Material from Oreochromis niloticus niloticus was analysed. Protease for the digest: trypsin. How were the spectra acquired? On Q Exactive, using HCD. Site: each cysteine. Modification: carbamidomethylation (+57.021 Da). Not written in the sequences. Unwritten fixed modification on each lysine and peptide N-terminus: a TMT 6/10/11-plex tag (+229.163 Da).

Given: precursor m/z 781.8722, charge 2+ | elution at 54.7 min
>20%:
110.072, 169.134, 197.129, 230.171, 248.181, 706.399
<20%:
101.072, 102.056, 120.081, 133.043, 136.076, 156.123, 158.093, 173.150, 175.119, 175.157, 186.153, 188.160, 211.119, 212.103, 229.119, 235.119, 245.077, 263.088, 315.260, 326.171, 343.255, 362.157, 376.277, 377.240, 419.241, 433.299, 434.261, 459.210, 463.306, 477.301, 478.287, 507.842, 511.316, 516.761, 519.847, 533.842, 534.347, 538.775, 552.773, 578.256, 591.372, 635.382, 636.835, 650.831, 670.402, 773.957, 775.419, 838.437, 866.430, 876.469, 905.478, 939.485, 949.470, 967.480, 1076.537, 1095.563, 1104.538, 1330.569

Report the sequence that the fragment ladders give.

The precursor's neutral mass is 1561.730 Da, given m/z 781.8722 and charge 2+.

For the y series, read from the C-terminus and start from water plus a proton (19.018):
y2 263.088: +244.070 = tentatively D + E, or M(+15.99) + P, order unknown
y3 362.157: +99.069 = V
y4 459.210: +97.053 = P
What is left from the last y ion to MH+: 1103.53 = a gap (residues unknown)

Take a proton (1.007) as the start and read the b series from the N-terminus:
b1 377.240: +376.233 = F with the terminal +229.16
b2 478.287: +101.047 = T
b3 591.372: +113.085 = L/I
b4 706.399: +115.027 = D
b5 866.430: +160.031 = C(+57.02)
b6 967.480: +101.050 = T
b7 1104.538: +137.058 = H

That gives FTLDCTHPV[244.070 Da]; these steps do not settle the rest. Any L could be I.

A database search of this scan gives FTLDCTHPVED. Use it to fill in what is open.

ED weighs 244.070, for the gap of 244.070.
Whole peptide: calculated 1561.729 Da, measured 1561.730.

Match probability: 99%
Matched peaks: 110.072 imm. H, 230.171 whole tag, 169.134 internal PV-CO, 197.129 internal PV, 706.399 b4, 967.480 b6, 245.077 y2-H2O, 459.210 y4, 866.430 b5, 552.773 b7 2+, 326.171 internal PVE, 949.470 b6-H2O, 939.485 a6, 229.119 internal LD, 1104.538 b7, 235.119 internal HP, 263.088 y2, 478.287 b2, 120.081 imm. F, 591.372 b3, 133.043 imm. C(cam), 102.056 imm. E, 377.240 b1, 1076.537 a7, 838.437 a5, 578.256 y5-H2O, 362.157 y3, 650.831 b9 2+